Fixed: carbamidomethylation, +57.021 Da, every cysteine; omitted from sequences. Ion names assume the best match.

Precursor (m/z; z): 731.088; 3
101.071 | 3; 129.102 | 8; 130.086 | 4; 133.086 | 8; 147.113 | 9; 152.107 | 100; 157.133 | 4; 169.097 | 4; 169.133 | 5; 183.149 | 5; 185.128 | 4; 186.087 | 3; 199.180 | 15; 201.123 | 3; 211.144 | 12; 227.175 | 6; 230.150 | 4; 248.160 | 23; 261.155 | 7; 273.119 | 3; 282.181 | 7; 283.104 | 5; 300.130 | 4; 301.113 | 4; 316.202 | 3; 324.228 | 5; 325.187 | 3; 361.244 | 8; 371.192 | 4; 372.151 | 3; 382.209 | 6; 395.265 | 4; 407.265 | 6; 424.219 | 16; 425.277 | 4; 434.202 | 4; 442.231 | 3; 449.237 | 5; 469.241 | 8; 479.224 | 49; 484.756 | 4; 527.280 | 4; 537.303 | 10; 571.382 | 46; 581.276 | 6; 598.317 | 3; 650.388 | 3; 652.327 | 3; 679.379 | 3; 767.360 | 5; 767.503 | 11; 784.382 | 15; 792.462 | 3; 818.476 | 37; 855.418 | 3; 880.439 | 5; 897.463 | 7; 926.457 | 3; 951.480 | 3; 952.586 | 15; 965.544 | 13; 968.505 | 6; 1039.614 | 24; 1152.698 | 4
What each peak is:
147.113	y1
248.160	y2
361.244	y3
571.382	y5
767.503	y6
952.586	y8
1039.614	y9
1152.698	y10
227.175	b2
527.280	b5
598.317	b6
784.382	b8
897.463	b9
968.505	b10
129.102	y1-H2O
130.086	y1-NH3
230.150	y2-H2O
652.327	b7-NH3
767.360	b8-NH3
880.439	b9-NH3
951.480	b10-NH3
199.180	a2
273.119	internal SGQ
301.113	internal DNA
324.228	internal PLI
371.192	internal AADL
372.151	internal DNAA
382.209	internal GQK(cr)
407.265	internal K(cr)PL
425.277	internal PLIT
469.241	internal SGQK(cr)
101.071	immonium Q
First choice: LLDNAAADLAAISGQK(cr)PLITK
Match confidence: 90%
Chemical formula: C98H167N25O31
Calculated mass: 2190.2260 Da
Bond coverage: 14 of 20
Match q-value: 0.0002

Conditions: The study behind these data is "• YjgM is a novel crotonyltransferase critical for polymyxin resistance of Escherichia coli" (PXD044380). Derived from Escherichia coli. Conditions of this sample: material: whole-cell protein; genotype: wild type; extract: crotonyl-lysine peptide enrichment. The proteins were cleaved with trypsin. Run on Q Exactive, fragmented with HCD.